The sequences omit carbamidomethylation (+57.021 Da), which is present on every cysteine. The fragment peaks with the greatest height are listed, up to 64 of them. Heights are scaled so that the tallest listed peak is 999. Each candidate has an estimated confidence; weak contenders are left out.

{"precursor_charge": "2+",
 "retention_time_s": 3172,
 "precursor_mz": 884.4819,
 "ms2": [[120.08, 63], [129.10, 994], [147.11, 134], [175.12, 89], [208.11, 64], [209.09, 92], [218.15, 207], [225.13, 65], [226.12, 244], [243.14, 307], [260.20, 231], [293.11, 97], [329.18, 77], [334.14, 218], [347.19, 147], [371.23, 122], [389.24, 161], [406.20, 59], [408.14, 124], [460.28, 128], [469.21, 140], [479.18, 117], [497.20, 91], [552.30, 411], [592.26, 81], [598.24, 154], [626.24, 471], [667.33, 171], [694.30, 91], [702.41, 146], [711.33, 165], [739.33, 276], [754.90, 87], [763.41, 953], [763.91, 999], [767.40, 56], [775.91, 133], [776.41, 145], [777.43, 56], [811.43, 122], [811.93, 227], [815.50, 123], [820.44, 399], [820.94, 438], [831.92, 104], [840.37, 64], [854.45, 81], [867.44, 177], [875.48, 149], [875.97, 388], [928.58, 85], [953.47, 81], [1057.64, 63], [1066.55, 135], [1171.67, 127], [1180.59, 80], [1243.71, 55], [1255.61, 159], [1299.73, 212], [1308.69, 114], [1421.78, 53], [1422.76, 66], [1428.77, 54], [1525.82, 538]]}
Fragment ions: y1 +K = 147.11, y2 +A = 218.15, y3 +E = 347.19, y4 +L = 460.28, y6 +NK = 702.41, y7 +I = 815.50, y8 +I = 928.58, y10 +NE = 1171.67, y12 +GA = 1299.73, y13 +E = 1428.77, y14 +P = 1525.82, y14²⁺ = 763.41, y15²⁺ +N = 820.44, b2 +KN = 243.14, b9 = 953.47, b10 +I = 1066.55, b11 +N = 1180.59, b12 +K = 1308.69, b13 +L = 1421.78, b14²⁺ +E = 775.91, b15²⁺ +A = 811.43, y1-H2O = 129.10, y3-H2O = 329.18, y14-NH3²⁺ = 754.90, y15-NH3²⁺ = 811.93, b2-H2O = 225.13, b2-NH3 = 226.12, b14-NH3²⁺ = 767.40, p-H2O²⁺ = 875.48, p-NH3²⁺ = 875.97, internal KLE = 371.23, internal PEGAN = 469.21, internal PEGANE = 598.24, y14²⁺ isotope = 763.91, b14²⁺ isotope = 776.41, y15²⁺ isotope = 820.94
Possible peptides: {"KNPEGANEIINKLEAK": "almost certain, 99%"}
Modified residues: none
Calculated monoisotopic mass: 1766.9527 Da
Bond coverage: 13 of 15
Observed mass: 1766.949 Da
Order not shown by the fragments: G5-A6, N7-E8

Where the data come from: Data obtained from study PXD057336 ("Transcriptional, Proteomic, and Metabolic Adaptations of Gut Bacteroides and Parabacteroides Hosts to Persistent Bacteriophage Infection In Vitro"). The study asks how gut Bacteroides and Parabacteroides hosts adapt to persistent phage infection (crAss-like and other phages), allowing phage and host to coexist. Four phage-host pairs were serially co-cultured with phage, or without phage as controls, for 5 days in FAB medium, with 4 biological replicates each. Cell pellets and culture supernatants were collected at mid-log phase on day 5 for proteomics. Protease for the digest: trypsin. Instrument: Orbitrap Exploris 480 (fragmentation by HCD).